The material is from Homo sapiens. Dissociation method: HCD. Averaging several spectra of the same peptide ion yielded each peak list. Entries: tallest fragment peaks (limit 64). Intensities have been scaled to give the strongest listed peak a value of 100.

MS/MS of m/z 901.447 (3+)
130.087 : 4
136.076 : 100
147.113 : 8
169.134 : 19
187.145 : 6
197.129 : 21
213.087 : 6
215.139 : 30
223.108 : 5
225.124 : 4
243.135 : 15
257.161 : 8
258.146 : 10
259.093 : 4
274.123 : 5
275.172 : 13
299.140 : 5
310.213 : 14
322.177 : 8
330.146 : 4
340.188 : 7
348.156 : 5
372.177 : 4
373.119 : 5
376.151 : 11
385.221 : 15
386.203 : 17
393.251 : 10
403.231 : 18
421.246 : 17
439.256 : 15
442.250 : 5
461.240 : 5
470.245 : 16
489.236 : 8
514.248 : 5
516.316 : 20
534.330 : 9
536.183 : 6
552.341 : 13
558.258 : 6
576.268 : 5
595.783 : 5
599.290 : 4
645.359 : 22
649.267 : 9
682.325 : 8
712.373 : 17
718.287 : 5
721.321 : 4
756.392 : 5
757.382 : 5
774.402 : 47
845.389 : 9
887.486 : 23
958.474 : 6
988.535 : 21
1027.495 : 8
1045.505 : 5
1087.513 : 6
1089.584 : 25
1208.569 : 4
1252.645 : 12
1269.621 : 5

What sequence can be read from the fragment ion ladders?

Since the precursor at m/z 901.447 has charge 3+, its neutral mass is 2701.319 Da.

y ions: C-terminus first, starting mass water plus a proton (19.018):
y1 147.113: +128.095 = K
y2 275.172: +128.059 = Q
y3 403.231: +128.059 = Q
y4 516.316: +113.085 = L/I
y5 645.359: +129.043 = E
y6 774.402: +129.043 = E
y7 887.486: +113.084 = L/I
y8 988.535: +101.049 = T
y9 1089.584: +101.049 = T
y10 1252.645: +163.061 = Y
Remainder from the last y ion to MH+: 1449.68 = an unassigned stretch

b ladder, read from the N-terminal end, beginning with a proton (1.007):
b2 243.135: +242.128 = a mass that would fit E + L/I, or K + N
b3 340.188: +97.053 = P
b4 439.256: +99.068 = V
b5 552.341: +113.085 = L/I
b ion 712.373: +160.032 = a mass that would fit C + G
b ion 1087.513: +375.140 = an unassigned stretch

Given the precursor mass, the b ion at 1087.513 and the y ion at 1252.645 break bonds that are 363.18 apart: an unassigned stretch

The steps fix <242.128>PVL<160.032><375.140><363.18>YTTLEELQQK, where a mass stands for residues that they leave open. Read L as L or I.

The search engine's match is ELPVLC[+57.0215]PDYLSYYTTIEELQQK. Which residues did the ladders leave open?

242.128 Da is EL, whose residues add up to 242.127.
160.032 Da is C[+57.0215], whose residues add up to 160.031.
375.140 Da is PDY, whose residues add up to 375.143.
363.18 Da is LSY, whose residues add up to 363.179.
The whole peptide comes to 2701.320 Da, against 2701.319 measured.

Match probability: 99%
Peak annotations:
- 130.087: y1-17
- 136.076: Y immonium
- 147.113: y1
- 169.134: PV-28 internal
- 197.129: PV internal
- 213.087: PD internal
- 215.139: a2
- 225.124: b2-18
- 243.135: b2
- 257.161: y2-18
- 258.146: y2-17
- 259.093: EE internal
- 274.123: LC[+57.0215] internal
- 275.172: y2
- 310.213: LPV internal
- 322.177: b3-18
- 340.188: b3
- 372.177: IEE internal
- 373.119: C[+57.0215]PD internal
- 376.151: PDY internal
- 385.221: y3-18
- 386.203: y3-17
- 403.231: y3
- 421.246: b4-18
- 439.256: b4
- 470.245: PVLC[+57.0215] internal
- 489.236: PDYL internal
- 516.316: y4
- 534.330: b5-18
- 536.183: C[+57.0215]PDY internal
- 552.341: b5
- 576.268: PDYLS internal
- 645.359: y5
- 682.325: PVLC[+57.0215]PD internal
- 712.373: b6
- 756.392: y6-18
- 757.382: y6-17
- 774.402: y6
- 887.486: y7
- 988.535: y8
- 1087.513: b9
- 1089.584: y9
- 1252.645: y10
- 1269.621: b11-18